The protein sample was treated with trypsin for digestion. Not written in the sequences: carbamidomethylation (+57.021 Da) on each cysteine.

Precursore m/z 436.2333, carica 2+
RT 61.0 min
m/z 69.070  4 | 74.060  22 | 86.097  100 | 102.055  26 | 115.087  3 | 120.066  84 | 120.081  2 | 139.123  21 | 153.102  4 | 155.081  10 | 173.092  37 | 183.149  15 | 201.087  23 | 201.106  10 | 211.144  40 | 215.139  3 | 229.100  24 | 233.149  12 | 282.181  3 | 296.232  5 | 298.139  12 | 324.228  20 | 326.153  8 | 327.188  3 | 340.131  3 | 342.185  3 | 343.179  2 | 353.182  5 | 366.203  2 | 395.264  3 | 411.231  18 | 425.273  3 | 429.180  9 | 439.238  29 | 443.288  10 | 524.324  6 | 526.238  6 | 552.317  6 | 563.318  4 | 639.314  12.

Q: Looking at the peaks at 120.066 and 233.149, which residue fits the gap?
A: It works out to 113.083, which fits leucine or isoleucine (L/I) (residue mass 113.084).

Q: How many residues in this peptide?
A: Residues: 8.

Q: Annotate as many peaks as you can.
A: y_1 120.066; y_2 233.149; y_4 443.288; b_2 201.087; b_3 298.139; b_4 429.180; b_5 526.238; b_6 639.314; y_1-H2O 102.055; y_2-H2O 215.139; y_4-H2O 425.273; a_2 173.092; internal PL-CO 183.149; internal PM-CO 201.106; internal PL 211.144; internal PM 229.100; internal PLI 324.228; internal PMP 326.153; internal MPL 342.185; internal PMPL 439.238; internal PMPLI 552.317; imm(T) 74.060; imm(L/I) 86.097

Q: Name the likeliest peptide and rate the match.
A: AEPMPLIT
Conf.: high

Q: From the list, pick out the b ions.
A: b2, b3, b4, b5 and b6.

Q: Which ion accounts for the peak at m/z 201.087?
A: Peak m/z 201.087 -> b_2: the first 2 residues (AE), charge 1+.

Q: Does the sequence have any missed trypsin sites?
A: Missed sites: 0.

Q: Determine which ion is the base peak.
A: Ion imm(L/I) is the peak at m/z 86.097: the immonium ion of leucine or isoleucine.